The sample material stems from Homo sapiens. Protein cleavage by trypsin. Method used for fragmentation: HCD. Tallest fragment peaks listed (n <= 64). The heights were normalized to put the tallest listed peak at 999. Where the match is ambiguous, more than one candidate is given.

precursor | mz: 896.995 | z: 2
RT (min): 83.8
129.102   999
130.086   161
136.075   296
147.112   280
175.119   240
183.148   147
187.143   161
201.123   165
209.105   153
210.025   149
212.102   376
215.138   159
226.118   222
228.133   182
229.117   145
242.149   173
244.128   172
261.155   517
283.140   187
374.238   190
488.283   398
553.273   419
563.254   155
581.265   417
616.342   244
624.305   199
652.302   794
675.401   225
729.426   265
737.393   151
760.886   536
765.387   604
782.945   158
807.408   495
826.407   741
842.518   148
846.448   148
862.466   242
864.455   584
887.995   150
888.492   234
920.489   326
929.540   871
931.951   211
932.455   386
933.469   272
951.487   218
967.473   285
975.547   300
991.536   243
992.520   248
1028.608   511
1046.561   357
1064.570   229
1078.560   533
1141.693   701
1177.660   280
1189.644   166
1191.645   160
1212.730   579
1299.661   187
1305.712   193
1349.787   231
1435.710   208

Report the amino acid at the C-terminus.
That is lysine (K).

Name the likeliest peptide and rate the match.
  IN[Deamidated]NTHALVSLLQNLNK (prob. 95%)

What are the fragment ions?
129.102	y1-H2O
130.086	y1-NH3
147.112	y1
201.123	a2
228.133	int NL
229.117	b2
242.149	int LQ
244.128	y2-NH3
261.155	y2
374.238	y3
488.283	y4
553.273	a5
563.254	b5-H2O
581.265	b5
616.342	y5
624.305	a6
652.302	b6
675.401	y12²⁺
729.426	y6
737.393	a7
765.387	b7
782.945	y14²⁺
842.518	y7
846.448	b8-H2O
864.455	b8
887.995	precursor-H2O²⁺
888.492	precursor-NH3²⁺
929.540	y8
933.469	b9-H2O
951.487	b9
1028.608	y9
1046.561	b10-H2O
1064.570	b10
1141.693	y10
1177.660	b11
1212.730	y11
1305.712	b12
1349.787	y12

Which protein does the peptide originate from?
Cadherin-13 (CDH13, P55290), residues 637 to 652.